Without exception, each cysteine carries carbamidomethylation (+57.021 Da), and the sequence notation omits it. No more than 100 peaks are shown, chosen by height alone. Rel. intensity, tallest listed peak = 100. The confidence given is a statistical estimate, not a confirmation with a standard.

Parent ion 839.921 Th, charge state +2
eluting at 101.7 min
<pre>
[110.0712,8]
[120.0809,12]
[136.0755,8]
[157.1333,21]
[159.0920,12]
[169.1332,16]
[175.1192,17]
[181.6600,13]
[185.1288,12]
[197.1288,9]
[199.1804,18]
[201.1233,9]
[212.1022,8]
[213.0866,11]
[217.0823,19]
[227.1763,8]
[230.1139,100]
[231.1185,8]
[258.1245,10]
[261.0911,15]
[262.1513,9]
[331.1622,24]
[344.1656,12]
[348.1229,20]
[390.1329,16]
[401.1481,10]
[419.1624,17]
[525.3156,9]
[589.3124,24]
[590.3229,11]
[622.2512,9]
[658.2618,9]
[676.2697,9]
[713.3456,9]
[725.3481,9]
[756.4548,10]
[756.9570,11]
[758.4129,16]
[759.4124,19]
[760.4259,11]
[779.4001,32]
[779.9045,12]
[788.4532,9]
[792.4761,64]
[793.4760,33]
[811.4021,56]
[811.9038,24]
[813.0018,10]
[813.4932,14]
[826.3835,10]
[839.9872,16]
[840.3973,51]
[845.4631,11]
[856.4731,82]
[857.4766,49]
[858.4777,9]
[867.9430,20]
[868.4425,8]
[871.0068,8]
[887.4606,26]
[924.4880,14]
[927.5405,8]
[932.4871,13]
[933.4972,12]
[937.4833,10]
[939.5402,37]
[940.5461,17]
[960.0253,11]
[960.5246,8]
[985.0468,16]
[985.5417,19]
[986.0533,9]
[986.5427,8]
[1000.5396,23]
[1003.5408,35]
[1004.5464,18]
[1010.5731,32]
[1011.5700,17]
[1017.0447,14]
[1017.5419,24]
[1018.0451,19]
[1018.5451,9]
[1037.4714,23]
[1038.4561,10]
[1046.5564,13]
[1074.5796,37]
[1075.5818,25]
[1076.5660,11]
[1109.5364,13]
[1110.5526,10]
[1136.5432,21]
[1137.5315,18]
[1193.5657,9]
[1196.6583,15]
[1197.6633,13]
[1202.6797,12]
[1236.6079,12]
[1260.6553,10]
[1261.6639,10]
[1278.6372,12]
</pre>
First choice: TPVQDYFGEVVLTPN (confidence 65%); or other (confidence 35%)
Measured neutral mass: 1677.827 Da
Fragment matches: 120.08 immonium F; 136.08 immonium Y; 212.10 y(2)-H2O; 213.09 y(2)-NH3; 230.11 y(2); 231.12 y(2) iso1; 331.16 y(3); 1037.47 b(9); 1136.54 b(10)

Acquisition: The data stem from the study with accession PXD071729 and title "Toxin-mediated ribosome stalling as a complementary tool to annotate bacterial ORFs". Sample origin: Mycobacterium tuberculosis H37Rv. Protease for the digest: trypsin. Measurements were performed with Orbitrap Eclipse as the instrument.